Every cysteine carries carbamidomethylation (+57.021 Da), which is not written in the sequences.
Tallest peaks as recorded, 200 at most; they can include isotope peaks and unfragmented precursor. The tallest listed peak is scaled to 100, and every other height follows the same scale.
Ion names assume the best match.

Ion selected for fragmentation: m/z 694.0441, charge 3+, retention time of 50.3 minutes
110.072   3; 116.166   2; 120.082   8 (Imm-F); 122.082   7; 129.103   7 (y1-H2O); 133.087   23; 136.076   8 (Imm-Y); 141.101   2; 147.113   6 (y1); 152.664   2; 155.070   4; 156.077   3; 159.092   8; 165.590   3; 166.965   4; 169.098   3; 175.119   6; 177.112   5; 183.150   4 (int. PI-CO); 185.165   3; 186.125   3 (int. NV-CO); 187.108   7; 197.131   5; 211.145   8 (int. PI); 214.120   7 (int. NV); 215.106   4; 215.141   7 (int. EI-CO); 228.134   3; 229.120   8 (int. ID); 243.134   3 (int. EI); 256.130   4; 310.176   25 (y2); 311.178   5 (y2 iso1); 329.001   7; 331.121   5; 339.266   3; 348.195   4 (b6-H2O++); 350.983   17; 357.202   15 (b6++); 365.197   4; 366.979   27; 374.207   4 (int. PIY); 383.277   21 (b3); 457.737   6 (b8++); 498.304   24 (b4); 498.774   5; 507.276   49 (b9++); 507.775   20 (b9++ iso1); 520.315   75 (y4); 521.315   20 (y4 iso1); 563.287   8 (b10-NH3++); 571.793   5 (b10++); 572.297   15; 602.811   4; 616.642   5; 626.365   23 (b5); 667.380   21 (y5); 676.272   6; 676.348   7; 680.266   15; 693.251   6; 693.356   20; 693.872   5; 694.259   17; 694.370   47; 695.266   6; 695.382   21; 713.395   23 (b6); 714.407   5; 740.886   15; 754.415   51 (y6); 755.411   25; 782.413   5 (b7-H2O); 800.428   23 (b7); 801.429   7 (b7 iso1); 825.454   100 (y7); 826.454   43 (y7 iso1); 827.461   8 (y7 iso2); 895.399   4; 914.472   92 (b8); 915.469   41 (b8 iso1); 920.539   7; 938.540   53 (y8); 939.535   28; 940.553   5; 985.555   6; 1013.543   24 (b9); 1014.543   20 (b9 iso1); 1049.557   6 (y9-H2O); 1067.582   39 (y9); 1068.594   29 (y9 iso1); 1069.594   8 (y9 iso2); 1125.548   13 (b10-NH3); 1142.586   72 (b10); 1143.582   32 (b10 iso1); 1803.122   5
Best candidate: RIIDQSSNVEIASFPIYK - almost certain
PTMs: none
Calculated monoisotopic mass: 2079.1001 Da
Protein's organism: Homo sapiens
Order taken from the database: R1-I3, P15-I16

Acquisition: Sampled organism(s): Homo sapiens. Fragmentation method: HCD.